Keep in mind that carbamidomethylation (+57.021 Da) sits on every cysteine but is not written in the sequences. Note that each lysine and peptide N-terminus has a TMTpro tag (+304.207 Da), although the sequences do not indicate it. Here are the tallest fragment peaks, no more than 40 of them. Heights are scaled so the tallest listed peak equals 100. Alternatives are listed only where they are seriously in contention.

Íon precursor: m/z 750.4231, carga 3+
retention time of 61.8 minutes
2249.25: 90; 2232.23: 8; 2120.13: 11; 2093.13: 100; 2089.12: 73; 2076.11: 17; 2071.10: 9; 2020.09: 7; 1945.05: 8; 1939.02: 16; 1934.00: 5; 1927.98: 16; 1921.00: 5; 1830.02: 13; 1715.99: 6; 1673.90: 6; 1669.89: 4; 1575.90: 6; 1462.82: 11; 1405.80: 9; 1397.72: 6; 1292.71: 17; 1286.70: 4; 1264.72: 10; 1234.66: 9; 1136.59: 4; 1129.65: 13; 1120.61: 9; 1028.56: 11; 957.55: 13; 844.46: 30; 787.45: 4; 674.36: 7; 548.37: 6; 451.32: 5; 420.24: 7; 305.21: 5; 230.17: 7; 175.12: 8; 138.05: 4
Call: DKYNYIGLSQGNLR 99%
Modified residues: only the fixed ones | Bond coverage: 9 of 13 | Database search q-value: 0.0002 | Protein: RAN binding protein 10 (Ranbp10, D3Z7Z5) | Location: 159-172 | Measured neutral mass: 2248.247 Da | Order not shown by the fragments: S9-L13
Peak assignments: 175.12 = y(1)+, 305.21 = tag ion, 420.24 = b(1)+, 674.36 = y(6)+, 787.45 = y(7)+, 844.46 = y(8)+, 957.55 = y(9)+, 1120.61 = y(10)+, 1129.65 = b(4)+, 1234.66 = y(11)+, 1264.72 = a(5)+, 1292.71 = b(5)+, 1397.72 = y(12)+, 1405.80 = b(6)+, 1462.82 = b(7)+, 1575.90 = b(8)+, 1830.02 = y(13)+, 1945.05 = b(12)-NH3+, 2249.25 = precursor+

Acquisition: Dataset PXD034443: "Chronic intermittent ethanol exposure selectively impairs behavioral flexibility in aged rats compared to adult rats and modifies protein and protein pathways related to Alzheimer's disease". The sample under study is from Rattus norvegicus. Recorded for this sample: material: hippocampus; time: young adult (8 weeks old at start); tmt mix: ethanol gavage and water gavage rats; fraction: 12. Protease for the digest: trypsin. Recorded on Q Exactive HF.